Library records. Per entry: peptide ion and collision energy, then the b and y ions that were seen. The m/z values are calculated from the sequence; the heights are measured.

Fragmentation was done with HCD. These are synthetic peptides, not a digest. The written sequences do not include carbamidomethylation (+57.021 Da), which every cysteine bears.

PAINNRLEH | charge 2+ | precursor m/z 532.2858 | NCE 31
```text
(156.077, 999) = y1+
(169.097, 230) = b2+
(282.181, 30) = b3+
(285.119, 30) = y2+
(391.699, 10) = y6++
(398.203, 10) = y3+
(448.241, 80) = y7++
(454.751, 30) = b8++
(483.759, 100) = y8++
(554.305, 40) = y4+
(666.368, 20) = b6+
(668.347, 40) = y5+
(779.452, 10) = b7+
(782.390, 120) = y6+
(895.474, 120) = y7+
(908.495, 120) = b8+
(966.512, 70) = y8+
```

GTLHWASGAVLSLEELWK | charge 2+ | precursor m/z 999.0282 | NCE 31
```text
(147.113, 182) = y1+
(333.192, 545) = y2+
(409.219, 999) = b4+
(446.276, 182) = y3+
(547.293, 91) = b11++
(575.319, 272) = y4+
(590.809, 30) = b12++
(595.299, 636) = b5+
(666.336, 484) = b6+
(704.361, 212) = y5+
(711.872, 30) = b14++
(753.368, 212) = b7+
(776.394, 30) = b15++
(817.445, 61) = y6+
(863.452, 303) = y15++
(881.426, 212) = b9+
(904.477, 303) = y7+
(980.495, 242) = b10+
(1017.562, 182) = y8+
(1093.579, 212) = b11+
(1116.630, 91) = y9+
(1180.611, 91) = b12+
(1187.667, 30) = y10+
(1244.688, 212) = y11+
(1331.721, 333) = y12+
(1402.758, 515) = y13+
(1551.780, 61) = b15+
(1588.837, 212) = y14+
(1664.864, 30) = b16+
```

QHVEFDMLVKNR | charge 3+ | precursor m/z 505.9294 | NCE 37
```text
(175.119, 180) = y1+
(258.666, 80) = y4++
(266.125, 60) = b2+
(289.162, 180) = y2+
(315.208, 60) = y5++
(365.193, 60) = b3+
(380.729, 100) = y6++
(417.257, 729) = y3+
(438.242, 30) = y7++
(494.236, 30) = b4+
(511.776, 60) = y8++
(516.325, 999) = y4+
(576.298, 50) = y9++
(625.832, 30) = y10++
(629.409, 440) = y5+
(641.304, 10) = b5+
(756.331, 60) = b6+
(760.450, 160) = y6+
(875.477, 130) = y7+
(887.372, 30) = b7+
(1022.545, 100) = y8+
(1151.588, 30) = y9+
```

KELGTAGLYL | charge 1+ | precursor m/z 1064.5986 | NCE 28
```text
(258.145, 20) = b2+
(371.229, 60) = b3+
(428.250, 50) = b4+
(465.271, 20) = y4+
(529.298, 180) = b5+
(600.335, 320) = b6+
(637.356, 20) = y6+
(657.357, 220) = b7+
(694.377, 30) = y7+
(770.441, 999) = b8+
(807.461, 150) = y8+
(933.504, 789) = b9+
(936.504, 30) = y9+
```

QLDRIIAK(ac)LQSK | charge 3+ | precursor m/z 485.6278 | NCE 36
```text
(147.113, 380) = y1+
(234.145, 939) = y2+
(242.150, 999) = b2+
(323.200, 40) = y5++
(358.719, 30) = y6++
(362.203, 360) = y3+
(370.227, 40) = b6++
(405.745, 50) = b7++
(475.287, 729) = y4+
(513.278, 230) = b4+
(549.853, 90) = y9++
(607.367, 310) = y10++
(626.362, 50) = b5+
(645.393, 599) = y5+
(654.885, 30) = b11++
(663.909, 110) = y11++
(716.430, 969) = y6+
(739.446, 190) = b6+
(810.483, 879) = b7+
(829.514, 90) = y7+
(980.589, 40) = b8+
(1093.673, 40) = b9+
```

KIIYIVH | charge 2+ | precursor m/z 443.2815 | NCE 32
```text
(156.077, 999) = y1+
(242.186, 60) = b2+
(255.145, 500) = y2+
(355.270, 40) = b3+
(368.229, 140) = y3+
(518.334, 40) = b4+
(531.293, 180) = y4+
(631.418, 50) = b5+
(644.377, 280) = y5+
(730.486, 20) = b6+
(757.461, 90) = y6+
```

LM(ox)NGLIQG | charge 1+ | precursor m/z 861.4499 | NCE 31
```text
(204.098, 140) = y2+
(261.127, 360) = b2+
(317.182, 160) = y3+
(375.170, 140) = b3+
(432.191, 999) = b4+
(545.275, 599) = b5+
(601.330, 50) = y6+
(658.359, 190) = b6+
(786.418, 30) = b7+
```

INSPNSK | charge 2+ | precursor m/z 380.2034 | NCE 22
```text
(147.113, 20) = y1+
(228.134, 350) = b2+
(234.145, 30) = y2+
(266.640, 10) = y5++
(315.166, 70) = b3+
(348.188, 40) = y3+
(445.241, 250) = y4+
(532.273, 999) = y5+
(646.315, 969) = y6+
```